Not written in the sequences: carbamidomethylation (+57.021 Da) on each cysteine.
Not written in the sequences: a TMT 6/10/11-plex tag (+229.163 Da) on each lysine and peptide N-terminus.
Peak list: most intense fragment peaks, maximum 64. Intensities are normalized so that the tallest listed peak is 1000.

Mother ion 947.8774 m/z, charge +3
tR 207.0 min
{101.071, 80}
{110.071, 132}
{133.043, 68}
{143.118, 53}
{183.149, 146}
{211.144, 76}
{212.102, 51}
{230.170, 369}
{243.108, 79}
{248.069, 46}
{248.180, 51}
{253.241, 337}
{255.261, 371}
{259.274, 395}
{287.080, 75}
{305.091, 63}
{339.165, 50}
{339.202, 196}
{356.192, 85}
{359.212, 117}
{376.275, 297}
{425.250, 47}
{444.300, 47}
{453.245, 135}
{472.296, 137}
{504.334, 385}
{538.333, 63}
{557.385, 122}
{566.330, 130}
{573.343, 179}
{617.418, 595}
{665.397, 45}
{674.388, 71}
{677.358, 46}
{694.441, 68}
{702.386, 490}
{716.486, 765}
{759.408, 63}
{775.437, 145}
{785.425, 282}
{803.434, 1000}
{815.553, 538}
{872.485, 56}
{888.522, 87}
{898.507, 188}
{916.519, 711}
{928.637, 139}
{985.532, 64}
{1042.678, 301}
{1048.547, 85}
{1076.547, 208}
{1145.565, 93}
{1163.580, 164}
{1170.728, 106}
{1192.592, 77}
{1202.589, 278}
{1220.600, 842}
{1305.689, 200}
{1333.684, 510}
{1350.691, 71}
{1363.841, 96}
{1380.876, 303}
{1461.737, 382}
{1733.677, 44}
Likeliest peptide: EITETICSGIQPLQNLVVLQK - 99%
Elemental formula: C120[13C]8H219N29[15N]2O38S
Mass error: +0.6 ppm
Share of listed intensity explained: 83%
Backbone bonds with an ion: 18 of 20
Observed mass: 2840.610 Da
Order not shown by the fragments: P12-Q14
Ions assigned:
{101.071, 80} Imm-Q
{110.071, 132} ?
{133.043, 68} Imm-C(cam)
{143.118, 53} ?
{183.149, 146} internal-PL-CO
{211.144, 76} internal-PL
{212.102, 51} ?
{230.170, 369} intact tag
{243.108, 79} internal-QN
{248.069, 46} internal-CS
{248.180, 51} ?
{253.241, 337} ?
{255.261, 371} ?
{259.274, 395} ?
{287.080, 75} internal-CSG-H2O
{305.091, 63} internal-CSG
{339.165, 50} ?
{339.202, 196} internal-IQP
{356.192, 85} internal-LQN
{359.212, 117} b1
{376.275, 297} y1
{425.250, 47} ?
{444.300, 47} a2
{453.245, 135} internal-PLQN
{472.296, 137} b2
{504.334, 385} y2
{538.333, 63} ?
{557.385, 122} ?
{566.330, 130} internal-PLQNL
{573.343, 179} b3
{617.418, 595} y3
{665.397, 45} internal-PLQNLV
{674.388, 71} a4
{677.358, 46} ?
{694.441, 68} ?
{702.386, 490} b4
{716.486, 765} y4
{759.408, 63} ?
{775.437, 145} a5
{785.425, 282} b5-H2O
{803.434, 1000} b5
{815.553, 538} y5
{872.485, 56} ?
{888.522, 87} a6
{898.507, 188} b6-H2O
{916.519, 711} b6
{928.637, 139} y6
{985.532, 64} ?
{1042.678, 301} y7
{1048.547, 85} a7
{1076.547, 208} b7
{1145.565, 93} b8-H2O
{1163.580, 164} b8
{1170.728, 106} ?
{1192.592, 77} ?
{1202.589, 278} b9-H2O
{1220.600, 842} b9
{1305.689, 200} a10
{1333.684, 510} b10
{1350.691, 71} ?
{1363.841, 96} y10-NH3
{1380.876, 303} y10
{1461.737, 382} b11
{1733.677, 44} ?

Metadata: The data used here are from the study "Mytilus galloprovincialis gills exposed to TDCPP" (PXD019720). The sample analysed here came from Mytilus galloprovincialis. Conditions of this sample: run type: fraction series; material: gills; mixed conditions: control, solvent control (acetone) and TDCPP 10 µg/L at 7 and 28 days; extract: high pH reversed-phase peptide fraction; fraction: fraction 7. Digestion: trypsin. Instrument for these spectra: LTQ Orbitrap Elite.